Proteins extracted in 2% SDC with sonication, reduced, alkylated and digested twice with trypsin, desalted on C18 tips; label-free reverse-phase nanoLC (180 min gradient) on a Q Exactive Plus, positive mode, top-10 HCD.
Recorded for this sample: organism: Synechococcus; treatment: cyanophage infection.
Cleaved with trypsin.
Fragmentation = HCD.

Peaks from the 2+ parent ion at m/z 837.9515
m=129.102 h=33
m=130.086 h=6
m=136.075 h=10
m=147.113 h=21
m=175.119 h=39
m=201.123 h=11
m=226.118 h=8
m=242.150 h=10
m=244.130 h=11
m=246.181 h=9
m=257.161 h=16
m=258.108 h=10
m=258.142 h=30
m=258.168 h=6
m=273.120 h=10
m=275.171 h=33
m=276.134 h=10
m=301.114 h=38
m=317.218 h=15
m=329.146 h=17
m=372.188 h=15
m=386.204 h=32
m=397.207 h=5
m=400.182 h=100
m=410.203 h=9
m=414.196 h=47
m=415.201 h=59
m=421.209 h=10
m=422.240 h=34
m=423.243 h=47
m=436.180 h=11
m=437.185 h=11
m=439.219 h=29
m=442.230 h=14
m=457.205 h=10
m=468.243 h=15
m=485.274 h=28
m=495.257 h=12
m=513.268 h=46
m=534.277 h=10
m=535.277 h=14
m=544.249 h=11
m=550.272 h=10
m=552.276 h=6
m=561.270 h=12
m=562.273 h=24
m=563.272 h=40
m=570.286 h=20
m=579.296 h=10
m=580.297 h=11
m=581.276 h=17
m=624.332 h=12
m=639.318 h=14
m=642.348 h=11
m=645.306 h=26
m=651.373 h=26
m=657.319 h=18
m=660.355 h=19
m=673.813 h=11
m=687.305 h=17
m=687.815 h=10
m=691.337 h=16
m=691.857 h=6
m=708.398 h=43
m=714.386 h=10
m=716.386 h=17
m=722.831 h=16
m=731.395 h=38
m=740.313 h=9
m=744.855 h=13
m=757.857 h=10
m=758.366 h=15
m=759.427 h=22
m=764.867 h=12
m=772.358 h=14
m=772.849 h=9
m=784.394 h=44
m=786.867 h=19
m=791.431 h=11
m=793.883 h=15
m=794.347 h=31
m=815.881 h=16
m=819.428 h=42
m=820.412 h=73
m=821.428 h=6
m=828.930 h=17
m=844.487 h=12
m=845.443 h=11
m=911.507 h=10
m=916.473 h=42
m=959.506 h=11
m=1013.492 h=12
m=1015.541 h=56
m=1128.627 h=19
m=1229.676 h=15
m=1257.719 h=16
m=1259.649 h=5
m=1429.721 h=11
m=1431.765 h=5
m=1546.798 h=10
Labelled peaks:
mz,ion
129.102,y1-H2O
130.086,y1-NH3
147.113,y1
226.118,b2-H2O
244.130,b2
246.181,y2
317.218,y3
642.348,b6-H2O
660.355,b6
759.427,b7
845.443,y8
916.473,y9
959.506,b9
1015.541,y10
1128.627,y11
1229.676,y12
1429.721,b14
1431.765,y14
1546.798,y15
Peptide call: KDTTTIVAEGNEVAVK, probability 0.99
Mods: none
Mass error: +2.9 ppm
Cleavages seen: 11 of 15
Observed mass: 1673.888 Da